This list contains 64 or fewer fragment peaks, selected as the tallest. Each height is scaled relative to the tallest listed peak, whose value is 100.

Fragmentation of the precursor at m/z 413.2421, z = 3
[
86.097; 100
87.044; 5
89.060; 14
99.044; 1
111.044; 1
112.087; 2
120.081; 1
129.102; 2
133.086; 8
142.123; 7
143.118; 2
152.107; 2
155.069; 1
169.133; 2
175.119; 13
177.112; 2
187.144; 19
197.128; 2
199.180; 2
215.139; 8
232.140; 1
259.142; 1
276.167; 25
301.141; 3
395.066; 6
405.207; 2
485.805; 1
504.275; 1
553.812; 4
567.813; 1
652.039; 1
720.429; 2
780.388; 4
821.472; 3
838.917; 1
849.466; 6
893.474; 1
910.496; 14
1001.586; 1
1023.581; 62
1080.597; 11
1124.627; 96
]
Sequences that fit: unidentified
Measured neutral mass: 1236.704 Da

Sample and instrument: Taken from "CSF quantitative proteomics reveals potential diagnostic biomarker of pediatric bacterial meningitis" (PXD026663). The sample comes from Homo sapiens. Recorded for this sample: material: cerebrospinal fluid. Proteins were subjected to digestion with trypsin. Analysis was carried out on Q Exactive. Where isotope peaks gave a fragment's charge, it was converted to its singly charged m/z.